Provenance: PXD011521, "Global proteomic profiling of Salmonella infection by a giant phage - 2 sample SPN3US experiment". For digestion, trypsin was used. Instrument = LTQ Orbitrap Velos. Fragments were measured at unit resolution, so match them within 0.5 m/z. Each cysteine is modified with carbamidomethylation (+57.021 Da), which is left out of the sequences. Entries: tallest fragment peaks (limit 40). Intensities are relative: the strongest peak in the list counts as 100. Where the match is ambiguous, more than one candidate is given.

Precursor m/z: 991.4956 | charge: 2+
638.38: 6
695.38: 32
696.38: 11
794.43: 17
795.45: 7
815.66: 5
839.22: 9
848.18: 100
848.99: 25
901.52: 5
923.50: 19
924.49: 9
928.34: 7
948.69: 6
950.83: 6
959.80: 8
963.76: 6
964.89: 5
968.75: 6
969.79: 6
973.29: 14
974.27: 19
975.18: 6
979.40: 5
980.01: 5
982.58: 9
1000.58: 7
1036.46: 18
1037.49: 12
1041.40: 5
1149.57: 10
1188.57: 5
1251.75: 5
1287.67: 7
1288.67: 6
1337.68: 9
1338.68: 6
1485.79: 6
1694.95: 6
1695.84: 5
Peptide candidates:
1) WTPIM(ox)STLLEVGYDNVK, near certain, 99%
Modifications: oxidation on M5
Precursor error: -5.1 ppm
Intensity explained: 69%
Backbone bonds with an ion: 8 of 16
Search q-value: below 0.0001
Precursor neutral mass: 1980.977 Da
Fragment matches:
638.38: 6 <y5>
695.38: 32 <y6>
696.38: 11 <y6 M+1>
794.43: 17 <y7>
795.45: 7 <y7 M+1>
815.66: 5 <unassigned>
839.22: 9 <y15-H2O++>
848.18: 100 <y15++>
848.99: 25 <unassigned>
901.52: 5 <unassigned>
923.50: 19 <y8>
924.49: 9 <y8 M+1>
928.34: 7 <b8-H2O>
948.69: 6 <unassigned>
950.83: 6 <unassigned>
959.80: 8 <unassigned>
963.76: 6 <unassigned>
964.89: 5 <unassigned>
968.75: 6 <unassigned>
969.79: 6 <unassigned>
973.29: 14 <unassigned>
974.27: 19 <unassigned>
975.18: 6 <unassigned>
979.40: 5 <unassigned>
980.01: 5 <unassigned>
982.58: 9 <parent-H2O++>
1000.58: 7 <unassigned>
1036.46: 18 <y9>
1037.49: 12 <y9 M+1>
1041.40: 5 <b9-H2O>
1149.57: 10 <y10>
1188.57: 5 <b10>
1251.75: 5 <unassigned>
1287.67: 7 <b11>
1288.67: 6 <b11 M+1>
1337.68: 9 <y12>
1338.68: 6 <y12 M+1>
1485.79: 6 <unassigned>
1694.95: 6 <y15>
1695.84: 5 <y15 M+1>